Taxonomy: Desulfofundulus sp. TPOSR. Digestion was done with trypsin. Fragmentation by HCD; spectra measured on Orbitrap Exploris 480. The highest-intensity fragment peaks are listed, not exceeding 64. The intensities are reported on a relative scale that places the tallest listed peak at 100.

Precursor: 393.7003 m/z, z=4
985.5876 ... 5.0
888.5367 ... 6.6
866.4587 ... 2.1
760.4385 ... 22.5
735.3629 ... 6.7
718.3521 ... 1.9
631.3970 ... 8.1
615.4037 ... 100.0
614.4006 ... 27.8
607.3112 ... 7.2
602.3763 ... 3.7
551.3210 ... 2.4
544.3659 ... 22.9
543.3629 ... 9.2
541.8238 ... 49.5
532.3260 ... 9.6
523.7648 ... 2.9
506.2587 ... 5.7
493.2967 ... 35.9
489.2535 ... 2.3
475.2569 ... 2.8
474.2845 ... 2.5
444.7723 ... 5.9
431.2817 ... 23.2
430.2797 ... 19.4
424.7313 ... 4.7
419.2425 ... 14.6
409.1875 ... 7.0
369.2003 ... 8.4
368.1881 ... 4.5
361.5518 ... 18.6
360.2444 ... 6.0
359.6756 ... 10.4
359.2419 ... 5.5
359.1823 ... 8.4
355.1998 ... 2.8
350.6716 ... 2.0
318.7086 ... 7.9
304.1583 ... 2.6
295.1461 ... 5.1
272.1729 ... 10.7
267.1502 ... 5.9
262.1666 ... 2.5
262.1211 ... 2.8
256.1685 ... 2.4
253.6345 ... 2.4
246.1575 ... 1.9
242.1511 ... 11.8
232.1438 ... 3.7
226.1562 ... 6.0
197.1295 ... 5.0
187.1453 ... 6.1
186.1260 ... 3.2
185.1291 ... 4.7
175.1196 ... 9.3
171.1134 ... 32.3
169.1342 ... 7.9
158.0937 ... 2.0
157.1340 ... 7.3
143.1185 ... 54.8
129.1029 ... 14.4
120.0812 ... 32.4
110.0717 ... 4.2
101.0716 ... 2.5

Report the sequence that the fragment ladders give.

Precursor neutral mass is 1570.772 Da (m/z 393.7003, charge state 4+).

Reading from the C-terminal end, the y series starts at water plus a proton (19.018):
y1 175.1196: +156.1018 = R
y2 232.1438: +57.0242 = G
y3 369.2003: +137.0565 = H
y4 506.2587: +137.0584 = H
y5 607.3112: +101.0525 = T
y6 735.3629: +128.0517 = Q
Remainder from the last y ion to MH+: 836.42 = a gap, left open

Reading from the N-terminal end, the b series starts at a proton (1.007):
b2 295.1461: +294.1388 = maybe F + F
b3 409.1875: +114.0414 = N

The complement of y 735.3629 lies 428.24 from b 409.1875: a gap, left open

Together the steps give <gap 294.1388>N<gap 428.24>QTHHGR, with each open stretch written as its mass.

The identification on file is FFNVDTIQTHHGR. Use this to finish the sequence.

FF accounts for the 294.1388 gap (calc. 294.137).
VDTI accounts for the 428.24 gap (calc. 428.227).
Peptide mass: 1570.764 Da (calculated).

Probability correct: 99%
Peak labels: immonium Q at 101.07 | immonium H at 110.07 | immonium F at 120.08 | y1-NH3 at 158.09 | y1 at 175.12 | y2 at 232.14 | y4^2 at 253.63 | a2 at 267.15 | b2 at 295.15 | y5^2 at 304.16 | y6-H2O^2 at 359.18 | y6-NH3^2 at 359.68 | y6^2 at 368.19 | y3 at 369.20 | b3 at 409.19 | y7^2 at 424.73 | y8^2 at 475.26 | y4 at 506.26 | y9-H2O^2 at 523.76 | y5 at 607.31 | y6-NH3 at 718.35 | y6 at 735.36